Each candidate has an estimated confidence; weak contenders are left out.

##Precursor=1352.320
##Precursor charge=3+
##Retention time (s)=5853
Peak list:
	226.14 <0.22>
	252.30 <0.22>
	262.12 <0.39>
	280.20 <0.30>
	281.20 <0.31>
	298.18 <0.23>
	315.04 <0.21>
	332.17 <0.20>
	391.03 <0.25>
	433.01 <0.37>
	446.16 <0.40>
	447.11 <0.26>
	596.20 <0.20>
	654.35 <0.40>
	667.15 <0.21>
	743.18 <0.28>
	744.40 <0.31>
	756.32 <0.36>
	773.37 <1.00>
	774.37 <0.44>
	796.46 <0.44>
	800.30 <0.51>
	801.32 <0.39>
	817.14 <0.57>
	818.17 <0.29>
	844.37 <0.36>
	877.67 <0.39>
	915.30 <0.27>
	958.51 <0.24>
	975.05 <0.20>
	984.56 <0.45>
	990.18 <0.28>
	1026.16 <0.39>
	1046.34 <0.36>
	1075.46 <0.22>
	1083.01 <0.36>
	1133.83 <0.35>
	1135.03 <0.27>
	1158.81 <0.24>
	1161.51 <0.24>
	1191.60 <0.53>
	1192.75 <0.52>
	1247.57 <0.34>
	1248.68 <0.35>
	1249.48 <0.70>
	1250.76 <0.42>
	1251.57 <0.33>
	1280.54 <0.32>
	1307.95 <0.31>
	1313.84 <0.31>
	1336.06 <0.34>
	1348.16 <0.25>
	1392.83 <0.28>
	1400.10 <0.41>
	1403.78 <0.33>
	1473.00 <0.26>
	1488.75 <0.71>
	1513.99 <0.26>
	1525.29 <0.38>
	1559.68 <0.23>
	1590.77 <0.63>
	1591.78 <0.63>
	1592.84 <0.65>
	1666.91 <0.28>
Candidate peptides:
#1 NM(ox)AYTGYPTAYPAAAPAYNPSLYPTNSPSYAPATLLMK: high
Matched intensity: 42%; Bonds covered: 15 of 37; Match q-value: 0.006; Measured neutral mass: 4053.938 Da
Fragment assignments: [(773.37, "y7"), (1488.75, "b14"), (1249.48, "b11"), (1591.78, "y15+i"), (1590.77, "y15"), (817.14, "b7"), (1191.60, "y11"), (774.37, "y7+i"), (654.35, "b6"), (1026.16, "y19²⁺"), (262.12, "b2"), (877.67, "y16²⁺"), (844.37, "y8"), (1083.01, "y20²⁺"), (1248.68, "y23²⁺"), (1403.78, "y27²⁺"), (818.17, "b7+i"), (1392.83, "y13"), (391.03, "y3"), (1559.68, "b15"), (315.04, "b3-H2O"), (596.20, "y11²⁺")]

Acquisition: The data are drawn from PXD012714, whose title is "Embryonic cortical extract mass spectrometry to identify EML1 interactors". In terms of species, the sample is from Mus musculus. Protein digestion was performed with trypsin. Mass spectrometer: Orbitrap Fusion. Fragmentation method: HCD. Fragments were measured at unit resolution, so match them within 0.5 m/z.